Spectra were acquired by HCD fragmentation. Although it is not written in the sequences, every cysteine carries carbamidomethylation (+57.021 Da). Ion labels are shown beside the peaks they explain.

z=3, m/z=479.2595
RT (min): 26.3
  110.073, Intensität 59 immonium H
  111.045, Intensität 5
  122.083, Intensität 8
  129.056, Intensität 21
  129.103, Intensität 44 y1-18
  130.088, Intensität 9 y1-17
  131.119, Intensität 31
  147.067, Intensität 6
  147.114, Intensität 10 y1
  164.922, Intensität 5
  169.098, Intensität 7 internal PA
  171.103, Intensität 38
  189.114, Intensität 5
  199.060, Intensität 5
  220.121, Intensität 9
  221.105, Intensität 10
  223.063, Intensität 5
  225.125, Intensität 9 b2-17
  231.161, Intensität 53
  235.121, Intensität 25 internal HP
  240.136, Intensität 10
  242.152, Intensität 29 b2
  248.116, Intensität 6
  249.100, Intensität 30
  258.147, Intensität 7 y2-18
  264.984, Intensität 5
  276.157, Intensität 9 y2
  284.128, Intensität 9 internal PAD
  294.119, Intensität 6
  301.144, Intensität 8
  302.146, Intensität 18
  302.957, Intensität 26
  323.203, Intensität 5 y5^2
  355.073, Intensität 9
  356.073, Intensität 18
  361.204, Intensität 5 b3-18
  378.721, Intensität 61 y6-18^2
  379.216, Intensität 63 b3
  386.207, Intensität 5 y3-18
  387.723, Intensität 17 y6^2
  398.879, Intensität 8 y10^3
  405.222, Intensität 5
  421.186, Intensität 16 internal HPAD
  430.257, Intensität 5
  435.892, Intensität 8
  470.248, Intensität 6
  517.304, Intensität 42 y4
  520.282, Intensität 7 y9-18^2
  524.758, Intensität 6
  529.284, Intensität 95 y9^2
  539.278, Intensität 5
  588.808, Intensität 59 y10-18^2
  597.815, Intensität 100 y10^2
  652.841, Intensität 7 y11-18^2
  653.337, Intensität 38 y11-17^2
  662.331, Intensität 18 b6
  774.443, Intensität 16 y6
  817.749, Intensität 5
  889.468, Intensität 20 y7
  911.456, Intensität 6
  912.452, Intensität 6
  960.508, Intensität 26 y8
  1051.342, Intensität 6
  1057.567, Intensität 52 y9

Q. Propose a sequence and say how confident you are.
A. IQHPADEKLQEK (confidence 0.99)